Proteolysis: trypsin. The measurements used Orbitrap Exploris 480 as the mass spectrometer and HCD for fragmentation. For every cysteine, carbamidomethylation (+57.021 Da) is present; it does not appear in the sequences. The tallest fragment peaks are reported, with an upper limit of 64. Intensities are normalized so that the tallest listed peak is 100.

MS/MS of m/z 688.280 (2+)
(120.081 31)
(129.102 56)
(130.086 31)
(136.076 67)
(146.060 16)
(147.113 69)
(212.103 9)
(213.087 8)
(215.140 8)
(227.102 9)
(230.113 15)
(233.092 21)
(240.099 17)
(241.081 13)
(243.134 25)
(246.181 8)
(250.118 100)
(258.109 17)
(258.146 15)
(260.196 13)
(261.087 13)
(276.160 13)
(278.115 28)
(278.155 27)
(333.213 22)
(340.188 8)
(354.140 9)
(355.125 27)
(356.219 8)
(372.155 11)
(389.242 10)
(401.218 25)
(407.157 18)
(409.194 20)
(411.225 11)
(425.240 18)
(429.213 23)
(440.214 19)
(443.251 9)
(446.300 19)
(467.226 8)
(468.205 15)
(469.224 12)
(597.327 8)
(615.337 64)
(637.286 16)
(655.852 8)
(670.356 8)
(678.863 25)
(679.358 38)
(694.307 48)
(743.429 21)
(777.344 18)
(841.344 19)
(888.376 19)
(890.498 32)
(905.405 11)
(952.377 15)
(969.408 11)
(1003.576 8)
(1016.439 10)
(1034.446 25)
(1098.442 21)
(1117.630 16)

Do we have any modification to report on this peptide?
Yes, this peptide has oxidation on M5.

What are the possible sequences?
NYEQM(ox)GPMMMK
Conf.: secure

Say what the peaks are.
129.102 y1-H2O
130.086 y1-NH3
136.076 Y immonium
147.113 y1
250.118 a2
261.087 b2-NH3
278.115 b2
278.155 y2
407.157 b3
409.194 y3
637.286 y5
694.307 y6
777.344 y7-CH4SO
841.344 y7
905.405 y8-CH4SO
952.377 y8-NH3
969.408 y8
1034.446 y9-CH4SO
1098.442 y9